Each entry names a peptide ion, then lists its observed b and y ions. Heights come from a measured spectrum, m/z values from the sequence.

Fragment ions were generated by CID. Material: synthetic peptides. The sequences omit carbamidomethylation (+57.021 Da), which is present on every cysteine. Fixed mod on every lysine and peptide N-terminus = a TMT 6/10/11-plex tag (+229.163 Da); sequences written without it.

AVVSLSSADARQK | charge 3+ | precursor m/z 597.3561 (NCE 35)
> 301.207 | 30 <b1>
> 366.240 | 1000 <y4²⁺>
> 376.276 | 50 <y1>
> 400.276 | 30 <b2>
> 423.753 | 10 <y5²⁺>
> 499.344 | 30 <b3>
> 504.334 | 60 <y2>
> 546.304 | 10 <y8²⁺>
> 586.376 | 30 <b4>
> 643.867 | 30 <b11²⁺>
> 646.362 | 40 <y10²⁺>
> 695.896 | 70 <y11²⁺>
> 699.460 | 30 <b5>
> 707.896 | 20 <b12²⁺>
> 731.473 | 10 <y4>
> 745.430 | 80 <y12²⁺>
> 786.492 | 10 <b6>
> 1059.588 | 230 <b9>

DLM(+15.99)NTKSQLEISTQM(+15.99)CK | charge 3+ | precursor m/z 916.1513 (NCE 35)
> 376.276 | 500 <y1>
> 536.306 | 250 <y2>
> 683.342 | 250 <y3>
> 753.424 | 500 <b9²⁺>
> 785.394 | 250 <y11²⁺>
> 817.945 | 1000 <b10²⁺>
> 999.480 | 500 <y6>
> 1032.556 | 500 <b14²⁺>
> 1112.564 | 500 <y7>
> 1201.628 | 250 <y16²⁺>
> 1264.697 | 500 <b7>

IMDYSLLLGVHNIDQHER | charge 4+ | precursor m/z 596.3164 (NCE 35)
> 175.119 | 10 <y1>
> 285.143 | 10 <y4²⁺>
> 304.162 | 20 <y2>
> 343.254 | 20 <b1>
> 350.169 | 10 <y8³⁺>
> 399.199 | 20 <y6²⁺>
> 402.199 | 50 <y10³⁺>
> 439.893 | 80 <y11³⁺>
> 441.220 | 40 <y3>
> 456.220 | 30 <y7²⁺>
> 474.295 | 30 <b2>
> 477.588 | 170 <y12³⁺>
> 515.283 | 170 <y13³⁺>
> 524.750 | 320 <y8²⁺>
> 544.294 | 100 <y14³⁺>
> 569.279 | 140 <y4>
> 574.284 | 180 <y9²⁺>
> 602.794 | 130 <y10²⁺>
> 659.337 | 1000 <y11²⁺>
> 680.670 | 20 <y17³⁺>
> 684.306 | 90 <y5>
> 693.701 | 40 <b16³⁺>
> 715.879 | 650 <y12²⁺>
> 736.413 | 40 <b11²⁺>
> 752.385 | 130 <b4>
> 772.421 | 210 <y13²⁺>
> 793.434 | 30 <b12²⁺>
> 797.390 | 40 <y6>
> 815.937 | 90 <y14²⁺>
> 839.417 | 140 <b5>
> 849.976 | 20 <b13²⁺>
> 897.468 | 20 <y15²⁺>
> 907.490 | 110 <b14²⁺>
> 911.433 | 70 <y7>
> 952.501 | 250 <b6>
> 954.982 | 70 <y16²⁺>
> 971.519 | 20 <b15²⁺>
> 1048.492 | 40 <y8>
> 1065.585 | 60 <b7>

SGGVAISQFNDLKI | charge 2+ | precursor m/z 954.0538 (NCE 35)
> 317.202 | 50 <b1>
> 374.224 | 40 <b2>
> 431.245 | 150 <b3>
> 489.360 | 230 <y2>
> 530.314 | 290 <b4>
> 597.340 | 30 <y8²⁺>
> 601.351 | 560 <b5>
> 602.444 | 870 <y3>
> 689.401 | 20 <y10²⁺>
> 714.435 | 390 <b6>
> 717.471 | 120 <y4>
> 738.935 | 20 <y11²⁺>
> 767.446 | 20 <y12²⁺>
> 795.956 | 50 <y13²⁺>
> 801.467 | 260 <b7>
> 831.514 | 190 <y5>
> 888.506 | 1000 <b13²⁺>
> 929.525 | 160 <b8>
> 978.582 | 210 <y6>
> 1076.594 | 100 <b9>
> 1106.641 | 150 <y7>
> 1190.637 | 70 <b10>
> 1193.673 | 540 <y8>
> 1305.664 | 740 <b11>
> 1306.757 | 600 <y9>
> 1377.794 | 270 <y10>
> 1418.748 | 120 <b12>
> 1476.862 | 40 <y11>
> 1533.884 | 50 <y12>
> 1590.905 | 50 <y13>

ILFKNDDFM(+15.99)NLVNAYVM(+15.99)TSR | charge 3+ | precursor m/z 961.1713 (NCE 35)
> 343.254 | 118 <b1>
> 456.338 | 59 <b2>
> 480.836 | 59 <b4²⁺>
> 595.371 | 1000 <b6²⁺>
> 603.407 | 59 <b3>
> 609.302 | 59 <y5>
> 652.884 | 941 <b7²⁺>
> 726.419 | 177 <b8²⁺>
> 772.366 | 118 <y6>
> 799.936 | 118 <b9²⁺>
> 843.403 | 118 <y7>
> 846.890 | 118 <y14²⁺>
> 856.958 | 412 <b10²⁺>
> 904.403 | 118 <y15²⁺>
> 913.500 | 706 <b11²⁺>
> 1020.055 | 59 <b13²⁺>
> 1055.574 | 177 <b14²⁺>
> 1056.514 | 412 <y9>
> 1137.106 | 118 <b15²⁺>
> 1169.598 | 59 <y10>
> 1186.640 | 118 <b16²⁺>
> 1213.588 | 59 <y18²⁺>
> 1270.130 | 177 <y19²⁺>
> 1283.641 | 118 <y11>
> 1304.761 | 59 <b7>
> 1451.830 | 59 <b8>
> 1577.745 | 118 <y13>
> 1692.772 | 59 <y14>

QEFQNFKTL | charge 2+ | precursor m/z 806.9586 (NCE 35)
> 358.229 | 210 <b1>
> 487.271 | 360 <b2>
> 590.407 | 180 <y3>
> 634.340 | 190 <b3>
> 690.887 | 1000 <b7²⁺>
> 737.476 | 190 <y4>
> 741.411 | 750 <b8²⁺>
> 762.398 | 240 <b4>
> 851.519 | 280 <y5>
> 876.441 | 230 <b5>
> 979.577 | 220 <y6>
> 1023.510 | 220 <b6>
> 1126.646 | 530 <y7>
> 1255.688 | 380 <y8>

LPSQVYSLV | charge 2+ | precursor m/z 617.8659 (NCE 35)
> 231.170 | 400 <y2>
> 318.202 | 400 <y3>
> 343.254 | 600 <b1>
> 481.266 | 600 <y4>
> 580.334 | 400 <y5>
> 655.398 | 200 <b4>
> 754.466 | 1000 <b5>
> 892.477 | 400 <y8>
> 917.529 | 801 <b6>
> 1004.561 | 801 <b7>